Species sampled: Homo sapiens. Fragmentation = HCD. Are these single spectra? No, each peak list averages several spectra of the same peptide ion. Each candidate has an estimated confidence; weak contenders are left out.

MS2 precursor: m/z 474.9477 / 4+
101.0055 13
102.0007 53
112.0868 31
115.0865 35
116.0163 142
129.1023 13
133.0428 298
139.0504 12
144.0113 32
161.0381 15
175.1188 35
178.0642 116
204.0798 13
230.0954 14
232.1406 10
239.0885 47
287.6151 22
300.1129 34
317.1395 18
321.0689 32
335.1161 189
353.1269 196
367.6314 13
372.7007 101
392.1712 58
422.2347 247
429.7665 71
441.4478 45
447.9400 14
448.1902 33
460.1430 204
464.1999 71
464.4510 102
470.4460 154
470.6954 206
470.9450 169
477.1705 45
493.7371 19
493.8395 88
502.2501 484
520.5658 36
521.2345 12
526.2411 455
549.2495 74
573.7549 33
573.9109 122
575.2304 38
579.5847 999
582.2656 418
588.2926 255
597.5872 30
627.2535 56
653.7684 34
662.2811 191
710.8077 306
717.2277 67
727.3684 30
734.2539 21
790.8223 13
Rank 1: C(+57.02)C(+57.02)RPC(+57.02)C(+57.02)C(+57.02)VRPVC(+57.02)GR, high
PTMs: carbamidomethylation on C1, carbamidomethylation on C2, carbamidomethylation on C5, carbamidomethylation on C6, carbamidomethylation on C7 and carbamidomethylation on C12
Chemical formula: C70H121N29O21S6
Cleavages seen: 12 of 13
Residues the ladder does not order: P10-V11
Fragment ions:
101.0055 13 unknown
102.0007 53 unknown
112.0868 31 immonium R-NH3
115.0865 35 unknown
116.0163 142 unknown
129.1023 13 unknown
133.0428 298 a1
139.0504 12 unknown
144.0113 32 unknown
161.0381 15 unknown
175.1188 35 y1
178.0642 116 unknown
204.0798 13 unknown
230.0954 14 unknown
232.1406 10 y2
239.0885 47 b3(2+)
287.6151 22 b4(2+)
300.1129 34 unknown
317.1395 18 C(+57.02)R internal
321.0689 32 b2
335.1161 189 unknown
353.1269 196 unknown
367.6314 13 b5(2+)
372.7007 101 y6(2+)
392.1712 58 y3
422.2347 247 y7(2+)
429.7665 71 unknown
441.4478 45 unknown
447.9400 14 unknown
448.1902 33 unknown
460.1430 204 b3-NH3
464.1999 71 unknown
464.4510 102 unknown
470.4460 154 prec-H2O(4+)
470.6954 206 prec-NH3(4+)
470.9450 169 prec-NH3(4+) iso1
477.1705 45 b3
493.7371 19 y8-NH3(2+)
493.8395 88 unknown
502.2501 484 y8(2+)
520.5658 36 unknown
521.2345 12 unknown
526.2411 455 y12(3+)
549.2495 74 unknown
573.7549 33 y9-NH3(2+)
573.9109 122 unknown
575.2304 38 unknown
579.5847 999 y13(3+)
582.2656 418 y9(2+)
588.2926 255 y5
597.5872 30 unknown
627.2535 56 unknown
653.7684 34 y10-NH3(2+)
662.2811 191 y10(2+)
710.8077 306 y11(2+)
717.2277 67 b5-NH3
727.3684 30 y6-NH3
734.2539 21 b5
790.8223 13 unknown